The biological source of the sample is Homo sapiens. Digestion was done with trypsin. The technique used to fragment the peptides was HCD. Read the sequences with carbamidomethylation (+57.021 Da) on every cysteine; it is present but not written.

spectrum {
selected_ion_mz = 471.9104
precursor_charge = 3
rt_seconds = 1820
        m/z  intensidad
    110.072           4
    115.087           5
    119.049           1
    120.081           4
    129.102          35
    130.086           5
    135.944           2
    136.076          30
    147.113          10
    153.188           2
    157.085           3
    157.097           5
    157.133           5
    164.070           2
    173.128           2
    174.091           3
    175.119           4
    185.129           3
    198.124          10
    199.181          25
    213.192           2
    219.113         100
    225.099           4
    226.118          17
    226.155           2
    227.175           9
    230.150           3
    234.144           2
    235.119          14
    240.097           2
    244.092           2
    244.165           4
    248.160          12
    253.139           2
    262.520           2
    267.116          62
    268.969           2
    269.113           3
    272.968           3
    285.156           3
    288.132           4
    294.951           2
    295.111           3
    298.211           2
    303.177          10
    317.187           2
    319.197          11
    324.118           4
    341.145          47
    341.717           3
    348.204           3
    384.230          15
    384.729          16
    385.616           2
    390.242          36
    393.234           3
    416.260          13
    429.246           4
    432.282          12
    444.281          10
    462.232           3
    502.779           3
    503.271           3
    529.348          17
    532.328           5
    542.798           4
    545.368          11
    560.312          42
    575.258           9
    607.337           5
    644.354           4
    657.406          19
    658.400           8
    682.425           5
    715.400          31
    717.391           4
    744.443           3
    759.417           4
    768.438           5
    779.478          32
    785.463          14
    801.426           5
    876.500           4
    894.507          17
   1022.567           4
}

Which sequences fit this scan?
YMPQN[+0.9840]PHIIATK, 98%

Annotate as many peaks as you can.
a2 at 267.116; int PQN[+0.9840] at 341.145; y10++ at 560.312; y7++ at 390.242; y1-H2O at 129.102; y7 at 779.478; immonium Y at 136.076; y8 at 894.507; y4 at 432.282; y2 at 248.160; y3 at 319.197; y5 at 545.368; y1 at 147.113; int PQN[+0.9840]PH at 575.258; y1-NH3 at 130.086; y6 at 682.425; int PHIIA at 532.328; immonium H at 110.072; y9 at 1022.567; y8-H2O at 876.500; b2 at 295.111; int PHI at 348.204; y2-H2O at 230.150; y6++ at 341.717; y9-NH3++ at 503.271; y9-H2O++ at 502.779; int IIA at 298.211

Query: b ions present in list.
b2.